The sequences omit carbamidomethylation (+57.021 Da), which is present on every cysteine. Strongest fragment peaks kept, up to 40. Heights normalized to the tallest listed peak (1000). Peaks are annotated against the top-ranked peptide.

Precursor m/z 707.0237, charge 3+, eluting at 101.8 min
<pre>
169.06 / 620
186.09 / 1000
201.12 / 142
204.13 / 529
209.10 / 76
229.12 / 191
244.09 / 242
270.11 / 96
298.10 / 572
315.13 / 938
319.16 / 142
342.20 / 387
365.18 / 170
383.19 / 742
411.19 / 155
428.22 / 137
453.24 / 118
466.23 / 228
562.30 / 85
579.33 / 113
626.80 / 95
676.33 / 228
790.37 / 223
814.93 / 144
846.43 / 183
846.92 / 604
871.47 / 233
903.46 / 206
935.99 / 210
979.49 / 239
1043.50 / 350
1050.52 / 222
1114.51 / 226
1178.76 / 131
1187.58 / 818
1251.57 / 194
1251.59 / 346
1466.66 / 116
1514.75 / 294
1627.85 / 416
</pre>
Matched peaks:
mz,ion
204.13,y_2
319.16,y_3
466.23,y_4
1043.50,y_9
1251.59,y_11
846.43,y_15 2+
186.09,b_2
315.13,b_3
428.22,b_4
979.49,y_9-CH4SO
1627.85,y_15-CH4SO
169.06,b_2-NH3
298.10,b_3-NH3
411.19,b_4-NH3
201.12,LD-CO internal
209.10,HA internal
229.12,LD internal
244.09,NE internal
342.20,LLD internal
Peptide matches:
1. ANELLDIVHAAM[+15.9949]VM[+15.9949]LFDGK [0.99]
Modified residues: oxidation on M12 and oxidation on M14
Formula: C93H151N23O29S2
Theoretical neutral mass: 2118.0489 Da
Error: +0.2 ppm
Share of listed intensity explained: 57%
Backbone bonds with an ion: 8 of 18
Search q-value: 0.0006
Species: Sordaria macrospora
Order not shown by the fragments: A1-N2, L5-V8, H9-A10, A11-L15, G18-K19

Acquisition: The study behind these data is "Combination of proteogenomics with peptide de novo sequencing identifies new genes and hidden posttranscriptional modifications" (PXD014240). Sample species: Sordaria macrospora. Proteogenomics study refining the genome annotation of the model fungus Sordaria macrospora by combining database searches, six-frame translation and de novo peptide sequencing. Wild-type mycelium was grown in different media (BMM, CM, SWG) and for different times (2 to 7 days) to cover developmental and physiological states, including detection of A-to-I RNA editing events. Experimental condition: strain: R19027 (wild type); genotype: wild type; genome: PRJNA391581; material: mycelium; time: 7 days; medium: BMM liquid medium; method: trypsin digestion, pH 8. The enzyme used for digestion was trypsin.